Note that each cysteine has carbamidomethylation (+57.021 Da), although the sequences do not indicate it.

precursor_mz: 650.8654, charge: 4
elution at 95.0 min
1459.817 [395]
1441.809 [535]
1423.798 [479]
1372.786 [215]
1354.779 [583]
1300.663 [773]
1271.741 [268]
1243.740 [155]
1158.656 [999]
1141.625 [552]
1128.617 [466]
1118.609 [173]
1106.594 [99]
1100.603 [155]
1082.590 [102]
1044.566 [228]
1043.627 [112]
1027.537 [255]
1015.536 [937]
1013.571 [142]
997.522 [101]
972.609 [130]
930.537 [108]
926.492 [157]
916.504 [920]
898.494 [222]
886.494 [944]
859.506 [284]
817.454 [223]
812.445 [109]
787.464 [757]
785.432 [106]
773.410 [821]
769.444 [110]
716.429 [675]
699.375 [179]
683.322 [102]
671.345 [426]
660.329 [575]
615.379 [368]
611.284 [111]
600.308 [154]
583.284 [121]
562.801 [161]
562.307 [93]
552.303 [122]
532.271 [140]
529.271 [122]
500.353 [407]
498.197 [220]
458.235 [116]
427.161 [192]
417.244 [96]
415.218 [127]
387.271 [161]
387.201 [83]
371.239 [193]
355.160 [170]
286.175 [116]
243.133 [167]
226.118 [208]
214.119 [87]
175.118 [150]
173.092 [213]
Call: NVKPLLGHLADLTSPQEATDIVIR
Chance of being right: 99%
PTMs: none | Molecular formula: C115H194N32O36 | Calculated mass: 2599.4334 Da | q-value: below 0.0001 | Protein: Uncharacterized protein (g.17960, A0A1B6GEJ7) | Residues the ladder does not order: N1-V2, K3-H8, V22-I23
Identified fragments:
* 1158.656 = b11
* 916.504 = y8
* 787.464 = y7
* 716.429 = y6
* 1354.779 = b13-H2O
* 1141.625 = y10
* 1441.809 = b14-H2O
* 500.353 = y4
* 1459.817 = b14
* 615.379 = y5
* 859.506 = b8
* 1271.741 = b12
* 1027.537 = y9-NH3
* 1044.566 = y9
* 898.494 = y8-H2O
* 1372.786 = b13
* 173.092 = int. AT
* 226.118 = int. PQ
* 355.160 = int. PQE
* 387.271 = y3
* 562.801 = y10-NH3++
* 1243.740 = a12
* 175.118 = y1
* 972.609 = b9
* 1043.627 = b10
* 769.444 = y7-H2O
* 562.307 = b16+++
* 214.119 = b2

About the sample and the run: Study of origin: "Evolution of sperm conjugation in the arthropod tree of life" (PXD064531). The study traces how sperm conjugation evolved across arthropods and uses comparative proteomics of spermatostyles (sperm conjugate structures) from true bugs to test for molecular convergence with beetles. Spermatostyles pooled from several males were prepared in two replicate samples per species, each split into four gel slices. Conditions of this sample: organism: Cuerna striata; material: spermatostyles (pooled from several males); extract: SDS-PAGE gel slice, in-gel tryptic digest; fraction: gel slice 4. The enzyme used for digestion was trypsin. Acquisition instrument: Orbitrap Fusion Lumos.